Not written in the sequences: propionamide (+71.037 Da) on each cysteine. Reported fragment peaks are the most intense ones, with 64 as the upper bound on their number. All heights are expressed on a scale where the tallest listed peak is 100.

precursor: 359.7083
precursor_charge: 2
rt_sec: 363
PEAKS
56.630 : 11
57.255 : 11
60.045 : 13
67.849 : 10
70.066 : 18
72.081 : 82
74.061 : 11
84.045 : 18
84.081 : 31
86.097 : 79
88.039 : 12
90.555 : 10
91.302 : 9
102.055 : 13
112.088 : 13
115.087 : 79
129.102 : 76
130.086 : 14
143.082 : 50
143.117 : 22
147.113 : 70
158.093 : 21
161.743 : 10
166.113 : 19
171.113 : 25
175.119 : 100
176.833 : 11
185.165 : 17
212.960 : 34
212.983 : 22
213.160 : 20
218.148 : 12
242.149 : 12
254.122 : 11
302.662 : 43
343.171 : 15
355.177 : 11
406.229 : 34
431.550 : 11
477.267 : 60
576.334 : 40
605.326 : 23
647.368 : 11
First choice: AAVATSAK
Est. probability: 0.99
Molecular formula: C30H55N9O11
Precursor error: -0.1 ppm
Bonds covered: 6 of 7
From protein: SEC23-interacting protein (SEC23IP, A0AAA9TNE8)
Protein positions: 682-689
Taxon: Bos taurus
Peaks accounted for: V immonium at 72.081; a2 at 115.087; y1-18 at 129.102; y1 at 147.113; y5 at 477.267; b2 at 143.082; y6 at 576.334; y4 at 406.229; K-17 immonium at 84.081; y1-17 at 130.086; S immonium at 60.045; y2 at 218.148; b3 at 242.149; y7 at 647.368; T immonium at 74.061

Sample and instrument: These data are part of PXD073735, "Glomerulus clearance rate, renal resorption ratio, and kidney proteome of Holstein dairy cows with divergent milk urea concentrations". The sample originates from Bos taurus. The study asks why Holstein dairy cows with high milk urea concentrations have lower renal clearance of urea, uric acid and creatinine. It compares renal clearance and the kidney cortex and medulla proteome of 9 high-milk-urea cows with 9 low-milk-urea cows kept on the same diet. The sample: strain: German Holstein; material: kidney cortex and medulla; medium: total mixed ration, 15% crude protein. The protease here was trypsin. The experiment used Q Exactive HF as its mass spectrometer.